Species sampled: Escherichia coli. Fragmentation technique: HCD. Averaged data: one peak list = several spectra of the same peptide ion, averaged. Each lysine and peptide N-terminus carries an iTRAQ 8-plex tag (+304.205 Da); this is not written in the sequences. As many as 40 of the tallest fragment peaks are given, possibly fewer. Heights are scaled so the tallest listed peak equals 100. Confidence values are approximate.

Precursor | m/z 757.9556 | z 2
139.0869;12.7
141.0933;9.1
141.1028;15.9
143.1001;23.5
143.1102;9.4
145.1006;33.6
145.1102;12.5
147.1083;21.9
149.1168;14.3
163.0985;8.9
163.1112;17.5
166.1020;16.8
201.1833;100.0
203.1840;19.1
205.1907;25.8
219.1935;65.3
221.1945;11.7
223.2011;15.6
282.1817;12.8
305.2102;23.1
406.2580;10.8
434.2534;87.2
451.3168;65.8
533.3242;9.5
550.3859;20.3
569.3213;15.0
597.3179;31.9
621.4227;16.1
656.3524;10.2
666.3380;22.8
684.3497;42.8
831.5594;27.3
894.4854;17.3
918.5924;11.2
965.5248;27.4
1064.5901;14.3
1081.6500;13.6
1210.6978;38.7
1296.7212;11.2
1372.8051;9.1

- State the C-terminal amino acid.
  Lysine (K)

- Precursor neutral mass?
  With 1.00728 as the proton mass, (m/z − 1.00728) × 2 = 1513.897 Da.

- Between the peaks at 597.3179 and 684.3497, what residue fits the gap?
  Measured gap 87.0318 versus residue mass 87.0320: a match to serine (S).

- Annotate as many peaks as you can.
  282.1817 (int PLA); 305.2102 (cleaved tag); 406.2580 (a1+); 434.2534 (b1+); 451.3168 (y1+); 550.3859 (y2+); 569.3213 (a2+); 597.3179 (b2+); 621.4227 (y3+); 656.3524 (a3+); 666.3380 (b3-H2O+); 684.3497 (b3+); 831.5594 (y5+); 894.4854 (b5+); 918.5924 (y6+); 965.5248 (b6+); 1064.5901 (b7+); 1081.6500 (y7+)

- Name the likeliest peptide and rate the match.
  EYSPLAVK
ID confidence: 0.99

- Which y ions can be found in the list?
  y1, y2, y3, y5, y6 and y7.

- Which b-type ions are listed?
  b1, b2, b3, b5, b6 and b7.